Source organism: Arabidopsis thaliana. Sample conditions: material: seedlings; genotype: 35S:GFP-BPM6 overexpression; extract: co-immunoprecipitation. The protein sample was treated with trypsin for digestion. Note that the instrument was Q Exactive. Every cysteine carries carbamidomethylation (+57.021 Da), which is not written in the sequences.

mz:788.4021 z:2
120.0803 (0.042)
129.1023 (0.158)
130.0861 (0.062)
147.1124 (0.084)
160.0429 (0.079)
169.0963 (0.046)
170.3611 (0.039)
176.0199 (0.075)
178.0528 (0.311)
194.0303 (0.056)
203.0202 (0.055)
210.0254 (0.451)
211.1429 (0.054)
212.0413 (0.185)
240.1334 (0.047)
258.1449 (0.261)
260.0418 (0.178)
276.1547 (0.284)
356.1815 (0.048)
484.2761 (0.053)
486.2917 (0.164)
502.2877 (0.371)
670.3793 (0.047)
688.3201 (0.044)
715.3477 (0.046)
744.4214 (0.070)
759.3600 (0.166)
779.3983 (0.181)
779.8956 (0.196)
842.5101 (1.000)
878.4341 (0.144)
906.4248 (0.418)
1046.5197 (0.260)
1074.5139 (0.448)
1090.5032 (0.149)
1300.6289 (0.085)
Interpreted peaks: 147.1124 = y1 +K, 276.1547 = y2 +E, 502.2877 = y4 +P(ox)I, 670.3793 = y6 +PA, 688.3201 = b6, 759.3600 = b7 +A, 906.4248 = b8 +F, 1074.5139 = b10 +PA, 715.3477 = b13++ +P(ox)IE, 129.1023 = y1-H2O, 130.0861 = y1-NH3, 258.1449 = y2-H2O, 484.2761 = y4-H2O, 878.4341 = a8, 1046.5197 = a10, 779.3983 = precursor-H2O++, 779.8956 = precursor-NH3++, 169.0963 = internal PA, 356.1815 = internal P(ox)IE, 120.0803 = F immonium
Peptide: CRVNSAAFPAP(ox)IEK
Match confidence: unlikely, 35%
Measured neutral mass: 1574.790 Da